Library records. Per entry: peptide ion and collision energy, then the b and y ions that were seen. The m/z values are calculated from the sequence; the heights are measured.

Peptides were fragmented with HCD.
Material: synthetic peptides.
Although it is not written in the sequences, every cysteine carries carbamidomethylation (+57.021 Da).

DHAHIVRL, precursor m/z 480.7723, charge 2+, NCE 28
132.102	29	y1+
253.093	100	b2+
288.203	11	y2+
324.130	47	b3+
354.729	14	y6++
387.271	19	y3+
415.225	24	b7++
423.259	86	y7++
461.189	14	b4+
500.355	29	y4+
637.414	86	y5+
708.452	97	y6+

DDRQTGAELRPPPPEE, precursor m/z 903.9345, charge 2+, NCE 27
387.162	5	b3+
471.209	6	y4+
515.221	1	b4+
568.261	4	y5+
616.269	1	b5+
665.314	24	y6+
717.360	1	b13++
765.887	1	b14++
788.908	49	y14++
821.415	4	y7+
830.408	15	b15++
846.421	100	y15++
873.370	10	b8+
934.499	11	y8+
986.454	1	b9+
1063.542	2	y9+
1142.555	6	b10+
1191.600	3	y11+
1292.648	2	y12+

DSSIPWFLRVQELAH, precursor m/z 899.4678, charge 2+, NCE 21
156.077	83	y1+
227.114	27	y2+
290.098	5	b3+
340.198	16	y3+
403.182	12	b4+
469.241	4	y4+
698.380	100	y11++
729.872	5	b12++
754.922	9	y12++
786.414	5	b13++
798.438	7	y13++
821.933	9	b14++
841.954	75	y14++
852.469	8	y7+
1102.568	4	b9+
1201.636	5	b10+
1395.753	19	y11+

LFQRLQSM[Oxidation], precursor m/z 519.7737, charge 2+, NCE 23
166.053	94	y1+
253.085	99	y2+
261.160	4	b2+
381.144	26	y3+
393.735	3	b6++
437.251	6	b7++
463.232	4	y7++
494.228	14	y4+
545.319	25	b4+
658.404	66	b5+
778.388	3	y6+
786.462	100	b6+
873.494	45	b7+

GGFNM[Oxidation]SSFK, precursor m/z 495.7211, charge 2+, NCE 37
115.050	25	b2+
147.113	86	y1+
262.119	38	b3+
294.181	72	y2+
365.165	4	y6++
376.162	3	b4+
381.213	58	y3+
438.700	4	y7++
468.245	92	y4+
523.197	3	b5+
615.281	55	y5+
729.324	100	y6+
876.392	7	y7+

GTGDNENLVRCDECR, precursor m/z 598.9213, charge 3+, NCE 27
159.076	12	b2+
331.125	2	b4+
335.150	3	y2+
448.179	12	y6++
464.192	3	y3+
497.713	10	y7++
554.255	7	y8++
579.219	1	y4+
611.277	17	y9++
675.798	12	y10++
732.820	22	y11++
739.250	2	y5+
790.333	16	y12++
810.823	4	b14++
818.844	100	y13++

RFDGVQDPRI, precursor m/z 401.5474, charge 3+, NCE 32
132.102	5	y1+
193.132	3	y3++
288.203	7	y2+
304.177	3	b2+
385.256	100	y3+
419.204	23	b3+
458.220	2	b8++
476.225	71	b4+
500.283	2	y4+
575.294	16	b5+
628.341	7	y5+

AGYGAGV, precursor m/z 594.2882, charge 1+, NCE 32
118.086	12	y1+
129.066	15	b2+
175.108	84	y2+
246.145	28	y3+
292.129	48	b3+
303.166	33	y4+
349.151	100	b4+
420.188	34	b5+
466.230	32	y5+
477.209	17	b6+
523.251	4	y6+

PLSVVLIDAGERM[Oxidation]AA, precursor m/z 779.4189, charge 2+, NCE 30
161.092	1	y2+
211.144	76	b2+
298.176	90	b3+
308.127	3	y3+
397.245	96	b4+
464.229	11	y4+
496.313	82	b5+
593.271	6	y5+
609.397	52	b6+
625.859	4	b12++
650.293	29	y6+
699.376	8	b13++
721.330	55	y7+
722.481	10	b7+
734.895	6	b14++
836.357	87	y8+
837.508	6	b8+
908.545	3	b9+
949.441	79	y9+
1062.525	100	y10+
1161.593	63	y11+
1250.710	2	b12+
1260.662	13	y12+
1347.694	48	y13+
1460.778	6	y14+

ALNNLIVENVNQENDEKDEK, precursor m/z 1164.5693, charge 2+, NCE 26
147.113	4	y1+
185.128	5	b2+
276.155	41	y2+
299.171	8	b3+
391.182	23	y3+
413.214	33	b4+
519.277	20	y4+
526.298	100	b5+
639.382	47	b6+
648.320	29	y5+
738.451	20	b7+
763.347	12	y6+
845.382	5	y14++
867.493	13	b8+
877.390	18	y7+
901.924	12	y15++
958.466	11	y16++
981.536	8	b9+
1006.432	20	y8+
1015.487	11	y17++
1072.509	24	y18++
1080.605	25	b10+
1091.517	8	b19++
1129.051	4	y19++
1134.491	17	y9+
1248.534	49	y10+
1322.706	9	b12+
1347.602	17	y11+
1461.645	45	y12+
1590.688	66	y13+
1680.819	5	b15+
1689.756	80	y14+
1802.840	33	y15+

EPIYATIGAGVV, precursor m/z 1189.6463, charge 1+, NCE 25
515.319	29	y6+
574.287	73	b5+
675.335	63	b6+
788.419	69	b7+
845.440	65	b8+
916.477	100	b9+
973.499	98	b10+
1072.567	87	b11+

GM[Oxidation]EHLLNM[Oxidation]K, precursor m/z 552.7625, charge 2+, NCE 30
147.113	34	y1+
205.064	19	b2+
294.148	19	y2+
334.107	7	b3+
386.213	22	y6++
406.192	3	b7++
408.191	28	y3+
450.734	20	y7++
471.166	22	b4+
521.275	100	y4+
524.252	8	y8++
584.250	20	b5+
634.359	29	y5+
697.334	22	b6+
771.418	24	y6+
811.377	19	b7+
900.461	22	y7+
958.412	8	b8+